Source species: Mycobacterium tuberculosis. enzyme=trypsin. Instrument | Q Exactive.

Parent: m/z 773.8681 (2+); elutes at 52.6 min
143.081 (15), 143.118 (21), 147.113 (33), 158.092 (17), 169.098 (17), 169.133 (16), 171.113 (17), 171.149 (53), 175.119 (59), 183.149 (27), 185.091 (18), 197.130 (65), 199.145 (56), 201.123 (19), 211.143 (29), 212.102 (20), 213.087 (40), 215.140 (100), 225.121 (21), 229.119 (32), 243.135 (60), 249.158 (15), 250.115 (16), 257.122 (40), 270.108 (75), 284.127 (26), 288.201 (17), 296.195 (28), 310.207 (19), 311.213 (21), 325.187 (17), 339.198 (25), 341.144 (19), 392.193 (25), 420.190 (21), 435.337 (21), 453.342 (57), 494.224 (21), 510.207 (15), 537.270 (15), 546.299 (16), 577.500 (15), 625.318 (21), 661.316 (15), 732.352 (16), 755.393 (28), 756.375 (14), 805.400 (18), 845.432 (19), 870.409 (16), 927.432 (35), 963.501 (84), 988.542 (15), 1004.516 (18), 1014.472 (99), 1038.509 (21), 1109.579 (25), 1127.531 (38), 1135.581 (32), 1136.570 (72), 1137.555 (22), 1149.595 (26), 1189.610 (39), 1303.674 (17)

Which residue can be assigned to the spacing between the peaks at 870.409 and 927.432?
Difference 57.023, in line with glycine (G) (residue mass 57.021).

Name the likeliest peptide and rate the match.
* AANYLSGDFAAQYR - almost certain, 99%

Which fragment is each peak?
y1 175.119
y4 537.270
y6 755.393
y7 870.409
y8 927.432
y9 1014.472
y10 1127.531
b2 143.081
b3 257.122
b4 420.190
y1-17 158.092
a4 392.193

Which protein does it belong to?
Mce associated membrane protein (CAB90_00201, A0A2I7W338), residues 143 to 156; number of other genes with the same peptide: 4.